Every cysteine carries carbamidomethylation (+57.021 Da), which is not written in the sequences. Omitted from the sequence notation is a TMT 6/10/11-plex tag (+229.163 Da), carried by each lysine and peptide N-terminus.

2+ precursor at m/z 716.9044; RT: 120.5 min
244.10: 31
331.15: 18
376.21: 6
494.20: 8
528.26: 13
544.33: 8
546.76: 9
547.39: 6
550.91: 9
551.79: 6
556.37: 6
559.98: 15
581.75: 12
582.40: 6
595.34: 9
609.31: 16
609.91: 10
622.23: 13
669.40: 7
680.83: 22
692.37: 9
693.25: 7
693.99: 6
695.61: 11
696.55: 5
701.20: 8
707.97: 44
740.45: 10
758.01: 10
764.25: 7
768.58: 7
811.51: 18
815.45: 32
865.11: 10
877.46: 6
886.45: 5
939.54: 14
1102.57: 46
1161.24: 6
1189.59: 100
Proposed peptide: NLVLAAGAYSPQ [confident]
Modified residues: only the fixed ones | Formula: C62[13C]4H106N15[15N]O19 | Mass error: +1.2 ppm | Explained intensity: 58% | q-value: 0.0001 | Residues the ladder does not order: N1-V3, G7-A8, P11-Q12
Annotated peaks: 244.10 y2+, 331.15 y3+, 494.20 y4+, 528.26 a3+, 556.37 b3+, 622.23 y6+, 669.40 b4+, 707.97 precursor-H2O++, 740.45 b5+, 764.25 y8+, 811.51 b6+, 877.46 y9+, 939.54 b8+, 1102.57 b9+, 1189.59 b10+

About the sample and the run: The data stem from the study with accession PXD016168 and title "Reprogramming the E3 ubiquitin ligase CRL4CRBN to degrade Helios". The sample derives from Homo sapiens. Experimental condition: run type: fraction series; strain: Jurkat; material: cells; health: T-cell acute lymphoblastic leukemia cell line; time: 4 hours; tmt channels: vehicle (DMSO) x3, ALV1 1 µM, ALV2 1 µM; fraction: 6. The protease used was trypsin. The spectra come from Orbitrap Fusion Lumos, and fragmentation was by CID. Low-resolution MS/MS; allow 0.5 m/z on fragment masses.